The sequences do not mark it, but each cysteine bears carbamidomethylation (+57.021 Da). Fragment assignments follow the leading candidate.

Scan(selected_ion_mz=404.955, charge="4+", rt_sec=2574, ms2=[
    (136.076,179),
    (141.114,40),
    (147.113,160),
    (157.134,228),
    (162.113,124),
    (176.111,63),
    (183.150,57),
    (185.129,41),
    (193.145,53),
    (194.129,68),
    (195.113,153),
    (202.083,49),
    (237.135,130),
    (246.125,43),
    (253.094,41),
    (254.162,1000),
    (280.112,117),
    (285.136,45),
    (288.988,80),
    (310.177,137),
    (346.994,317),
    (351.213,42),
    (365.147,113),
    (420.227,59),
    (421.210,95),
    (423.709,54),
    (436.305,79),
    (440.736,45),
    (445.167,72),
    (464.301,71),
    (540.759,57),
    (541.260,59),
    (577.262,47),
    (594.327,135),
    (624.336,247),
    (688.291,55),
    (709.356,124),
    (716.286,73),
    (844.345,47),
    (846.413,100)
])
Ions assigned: y1 = 147.11 | y2 = 310.18 | y5 = 594.33 | y6 = 709.36 | y7 = 846.41 | y7²⁺ = 423.71 | y9²⁺ = 577.26 | b2 = 254.16 | b3 = 351.21 | b3²⁺ = 176.11 | b4 = 464.30 | b5 = 624.34 | b9²⁺ = 540.76 | y3-H2O = 420.23 | y3-NH3 = 421.21 | b2-NH3 = 237.14 | a4 = 436.31 | PP internal = 195.11 | HN(deam) internal = 253.09 | FH internal = 285.14 | CFH internal = 445.17 | imm Y = 136.08 | b9²⁺+i = 541.26
Leading candidate: RPPLCFHN(deam)GVQYK
P(correct): 0.99
Not ruled out: none found
PTMs: deamidation on N8 | Molecular formula: C73H109N21O19S | Bond coverage: 10 of 12 | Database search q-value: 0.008 | Neutral mass: 1615.791 Da | Residues whose order the peaks leave open: R1-P2, V10-Q11

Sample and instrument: Proteins were proteolysed with trypsin. Spectrometer: Orbitrap Fusion Lumos.